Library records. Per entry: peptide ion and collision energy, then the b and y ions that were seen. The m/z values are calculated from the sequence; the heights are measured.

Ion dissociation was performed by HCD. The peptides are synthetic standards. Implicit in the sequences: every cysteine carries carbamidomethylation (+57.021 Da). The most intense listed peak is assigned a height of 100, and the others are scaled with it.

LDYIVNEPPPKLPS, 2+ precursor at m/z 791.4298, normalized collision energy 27
1468.768:1 = y13+
1379.757:18 = b12+
1353.741:1 = y12+
1266.673:3 = b11+
1190.678:4 = y11+
1138.578:1 = b10+
1077.594:16 = y10+
1041.525:1 = b9+
978.525:17 = y9+
944.472:2 = b8+
864.483:4 = y8+
847.420:14 = b7+
738.909:1 = b13++
735.440:100 = y7+
718.377:4 = b6+
690.382:2 = b12++
677.374:1 = y12++
638.387:20 = y6+
633.840:2 = b11++
604.334:10 = b5+
595.843:1 = y11++
541.334:6 = y5+
539.301:1 = y10++
505.266:22 = b4+
444.282:2 = y4+
392.182:61 = b3+
368.224:1 = y7++
316.187:13 = y3+
229.118:8 = b2+
203.103:81 = y2+

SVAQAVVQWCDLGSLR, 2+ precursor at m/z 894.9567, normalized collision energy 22
1614.794:1 = b15+
1602.806:1 = y14+
1414.678:5 = b13+
1403.710:21 = y12+
1357.657:8 = b12+
1332.673:37 = y11+
1244.573:4 = b11+
1233.604:100 = y10+
1134.536:94 = y9+
1129.546:7 = b10+
1006.477:81 = y8+
969.515:22 = b9+
820.398:48 = y7+
801.906:39 = y14++
783.436:24 = b8+
766.388:25 = y13++
702.359:3 = y12++
660.367:16 = y6+
655.377:36 = b7+
617.306:1 = y10++
556.309:61 = b6+
545.341:10 = y5+
457.241:33 = b5+
432.257:28 = y4+
386.203:15 = b4+
375.235:17 = y3+
288.203:8 = y2+
258.145:4 = b3+
187.108:11 = b2+
175.119:11 = y1+

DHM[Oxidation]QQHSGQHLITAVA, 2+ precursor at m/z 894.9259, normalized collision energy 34
1065.417:16 = b9+
937.358:3 = b8+
850.402:4 = b15++
800.868:10 = b14++
793.305:4 = b6+
768.883:10 = y14++
765.349:5 = b13++
714.826:18 = b12++
658.283:61 = b11++
656.246:7 = b5+
601.741:100 = b10++
533.212:5 = b9++
528.187:7 = b4+
400.129:11 = b3+
253.093:41 = b2+
189.123:5 = y2+

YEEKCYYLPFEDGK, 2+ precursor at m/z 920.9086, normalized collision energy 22
1291.566:18 = y10+
1149.492:65 = b8+
1131.536:21 = y9+
1036.408:20 = b7+
968.472:23 = y8+
873.345:14 = b6+
839.377:13 = y13++
805.409:36 = y7+
774.856:42 = y12++
692.325:100 = y6+
550.251:20 = b4+
319.161:14 = y3+
293.113:19 = b2+
204.134:37 = y2+

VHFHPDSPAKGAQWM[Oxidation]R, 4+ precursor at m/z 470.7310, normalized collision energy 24
988.464:1 = b9+
764.351:5 = y6+
748.857:2 = y13++
707.329:2 = y5+
680.327:30 = y12++
636.292:2 = y4+
631.801:12 = y11++
594.283:48 = y15+++
574.287:27 = y10++
558.783:1 = b10++
548.596:35 = y14+++
530.771:16 = y9++
521.262:26 = b4+
508.234:5 = y3+
499.574:3 = y13+++
494.735:3 = b9++
453.887:100 = y12+++
446.727:12 = y7++
415.544:2 = b12+++
410.690:5 = b7++
384.203:9 = b3+
382.679:1 = y6++
367.174:12 = b6++
354.183:2 = y9+++
322.154:2 = y2+
261.135:3 = b4++
237.135:21 = b2+
175.119:2 = y1+

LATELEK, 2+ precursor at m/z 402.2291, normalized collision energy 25
690.367:63 = y6+
619.330:100 = y5+
518.282:7 = y4+
415.219:2 = b4+
389.239:9 = y3+
345.687:1 = y6++
310.169:3 = y5++
286.176:2 = b3+
276.155:5 = y2+
185.128:31 = b2+
147.113:5 = y1+